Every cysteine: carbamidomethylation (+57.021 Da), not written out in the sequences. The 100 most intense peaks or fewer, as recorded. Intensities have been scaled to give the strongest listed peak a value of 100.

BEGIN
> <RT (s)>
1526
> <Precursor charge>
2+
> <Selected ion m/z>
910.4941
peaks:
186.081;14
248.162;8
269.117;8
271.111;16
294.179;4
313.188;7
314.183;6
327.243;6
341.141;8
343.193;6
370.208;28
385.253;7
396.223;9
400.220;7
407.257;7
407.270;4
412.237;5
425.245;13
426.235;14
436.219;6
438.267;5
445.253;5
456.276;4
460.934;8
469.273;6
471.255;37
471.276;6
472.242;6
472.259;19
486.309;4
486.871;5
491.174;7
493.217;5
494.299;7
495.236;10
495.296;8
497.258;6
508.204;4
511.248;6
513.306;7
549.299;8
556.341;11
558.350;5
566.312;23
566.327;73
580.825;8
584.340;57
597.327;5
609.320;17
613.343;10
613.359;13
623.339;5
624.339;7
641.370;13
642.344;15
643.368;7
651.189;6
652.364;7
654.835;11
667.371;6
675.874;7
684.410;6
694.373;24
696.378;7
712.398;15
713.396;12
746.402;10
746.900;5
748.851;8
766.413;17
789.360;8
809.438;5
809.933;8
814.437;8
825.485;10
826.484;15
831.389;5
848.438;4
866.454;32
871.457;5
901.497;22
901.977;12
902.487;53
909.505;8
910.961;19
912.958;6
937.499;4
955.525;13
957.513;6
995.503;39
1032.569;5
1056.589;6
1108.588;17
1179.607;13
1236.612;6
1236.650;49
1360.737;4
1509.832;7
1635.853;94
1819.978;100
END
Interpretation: ALQGTIGAIETGVDSIFK - 99%
PTMs: none | Calculated mass: 1818.9727 Da | Mass error: +0.5 ppm | Explained intensity: 54% | Bonds covered: 13 of 17 | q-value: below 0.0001 | Protein: Histone deacetylase HOS3 (HOS3, Q02959) | Residues: 158-175 | Taxon: Saccharomyces cerevisiae | Neutral mass: 1818.974 Da | Order not fixed by the main ion series: A1-L2, T11-V13, F17-K18
Fragment ions: 1819.978: p; 1635.853: y16; 566.327: b6-H2O; 584.340: b6; 1236.650: y12; 995.503: y9; 471.255: b5; 866.454: y8; 370.208: b4; 901.497: p-H2O++; 472.259: b5 M+1; 1108.588: y10; 609.320: y5; 712.398: b8; 641.370: b7; 1179.607: y11; 901.977: p-NH3++; 713.396: b8 M+1; 556.341: a6; 825.485: b9; 809.933: y16-NH3++; 313.188: b3; 624.339: b7-NH3; 494.299: y4; 400.220: internal-LQGT; 623.339: b7-H2O; 809.438: y16-H2O++; 848.438: y8-H2O; 294.179: y2; 407.270: y3; 937.499: b10-NH3

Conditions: The sample under study is from Saccharomyces cerevisiae. Conditions of this sample: strain: BY4741; material: isolated vacuoles; genotype: vps35 deletion; time: stationary phase. Cleaved with trypsin. Mass spectrometer used: timsTOF Pro.